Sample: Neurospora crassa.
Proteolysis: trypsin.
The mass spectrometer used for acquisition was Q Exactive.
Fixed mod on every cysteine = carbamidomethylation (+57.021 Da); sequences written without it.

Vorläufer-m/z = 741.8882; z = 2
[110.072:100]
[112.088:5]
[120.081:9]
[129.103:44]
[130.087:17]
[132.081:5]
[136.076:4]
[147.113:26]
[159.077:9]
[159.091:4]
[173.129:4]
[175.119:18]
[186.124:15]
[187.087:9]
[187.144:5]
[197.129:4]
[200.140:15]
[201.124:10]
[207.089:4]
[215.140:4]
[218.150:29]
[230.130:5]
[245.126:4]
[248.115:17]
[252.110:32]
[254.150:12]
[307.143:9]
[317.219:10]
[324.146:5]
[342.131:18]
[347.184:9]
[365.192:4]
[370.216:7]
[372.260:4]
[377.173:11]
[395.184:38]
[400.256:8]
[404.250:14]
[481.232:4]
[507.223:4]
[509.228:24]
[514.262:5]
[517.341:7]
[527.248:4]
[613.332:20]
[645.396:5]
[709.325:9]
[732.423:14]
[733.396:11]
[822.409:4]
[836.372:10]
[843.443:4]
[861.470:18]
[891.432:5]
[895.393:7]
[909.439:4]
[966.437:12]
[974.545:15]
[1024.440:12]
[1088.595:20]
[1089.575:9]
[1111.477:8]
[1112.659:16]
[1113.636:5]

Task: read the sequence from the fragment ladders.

The 2+ precursor at m/z 741.8882 corresponds to a neutral mass of 1481.762 Da.

y ions read from the C-terminal end; the starting point is water plus a proton (19.018):
y1 147.113: +128.095 = K
y2 218.150: +71.037 = A
y3 317.219: +99.069 = V
y4 404.250: +87.031 = S
y5 517.341: +113.091 = L/I
y? 645.396: +128.055 = a mass that would fit Q, or A + G
y? 732.423: +87.027 = S
y? 861.470: +129.047 = E
y? 974.545: +113.075 = L/I
y? 1088.595: +114.050 = N
Intact peptide (MH+) less the final y ion: 394.17 = residues left unassigned

We read the b series from the N-terminus, starting from a proton (1.007):
b? 395.184: +394.177 = residues left unassigned
b? 509.228: +114.044 = N
b? 966.437: +457.209 = residues left unassigned

From these steps alone: (394.177 Da)NLES(128.055 Da)LSVAK. L stands for leucine or isoleucine, which have the same mass.

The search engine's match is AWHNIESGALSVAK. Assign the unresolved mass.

The gap of 394.177 is AWH, calculated 394.175.
The gap of 128.055 is GA, calculated 128.059.
Its calculated mass is 1481.763 Da, and the precursor gives 1481.762.

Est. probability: 99%
Peaks accounted for: immonium H (110.072) | y1-H2O (129.103) | y1-NH3 (130.087) | y1 (147.113) | immonium W (159.091) | y2-H2O (200.140) | y2-NH3 (201.124) | y2 (218.150) | a2 (230.130) | internal HN (252.110) | y3 (317.219) | internal WH (324.146) | internal HNI (365.192) | b3-H2O (377.173) | b3 (395.184) | y4 (404.250) | a4 (481.232) | b4 (509.228) | y5 (517.341) | y12^2+ (613.332) | y7 (645.396) | y8 (732.423) | y9 (861.470) | b9 (966.437) | y10 (974.545) | y11 (1088.595)